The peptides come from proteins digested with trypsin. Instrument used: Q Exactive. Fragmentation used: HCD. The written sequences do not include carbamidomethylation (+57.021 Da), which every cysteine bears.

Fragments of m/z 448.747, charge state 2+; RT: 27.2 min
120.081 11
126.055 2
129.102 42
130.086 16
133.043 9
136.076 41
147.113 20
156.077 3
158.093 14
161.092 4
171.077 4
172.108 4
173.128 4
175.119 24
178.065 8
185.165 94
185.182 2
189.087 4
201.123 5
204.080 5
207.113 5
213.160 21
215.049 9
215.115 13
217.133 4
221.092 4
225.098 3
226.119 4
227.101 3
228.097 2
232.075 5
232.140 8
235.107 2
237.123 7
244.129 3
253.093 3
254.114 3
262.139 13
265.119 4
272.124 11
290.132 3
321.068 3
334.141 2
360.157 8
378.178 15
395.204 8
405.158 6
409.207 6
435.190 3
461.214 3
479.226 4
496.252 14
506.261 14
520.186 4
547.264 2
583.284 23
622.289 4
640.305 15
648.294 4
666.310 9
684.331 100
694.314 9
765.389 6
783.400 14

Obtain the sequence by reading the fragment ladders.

The 2+ precursor ion, m/z 448.747, has neutral mass 895.479 Da.

y ladder as read from the C-terminus, with water plus a proton (19.018) as the base:
y1 175.119: +156.101 = R
y2 232.140: +57.021 = G
y3 395.204: +163.064 = Y
y4 496.252: +101.048 = T
y5 583.284: +87.032 = S
y6 684.331: +101.047 = T
y7 783.400: +99.069 = V
Step from the last y ion to MH+: 113.09 = L/I

So the match is IVTSTYGR, and its mass works out to 895.476 Da. The ladders do not distinguish L from I.

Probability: 99%
Peak assignments: 175.119 is y1 +R, 232.140 is y2 +G, 395.204 is y3 +Y, 496.252 is y4 +T, 583.284 is y5 +S, 684.331 is y6 +T, 783.400 is y7 +V, 213.160 is b2 +IV, 158.093 is y1-NH3, 215.115 is y2-NH3, 378.178 is y3-NH3, 479.226 is y4-NH3, 765.389 is y7-H2O, 185.165 is a2, 161.092 is internal-TS-CO, 171.077 is internal-TS-H2O, 173.128 is internal-VT-CO, 189.087 is internal-TS, 201.123 is internal-VT, 221.092 is internal-YG, 237.123 is internal-TY-CO, 265.119 is internal-TY, 136.076 is Y immonium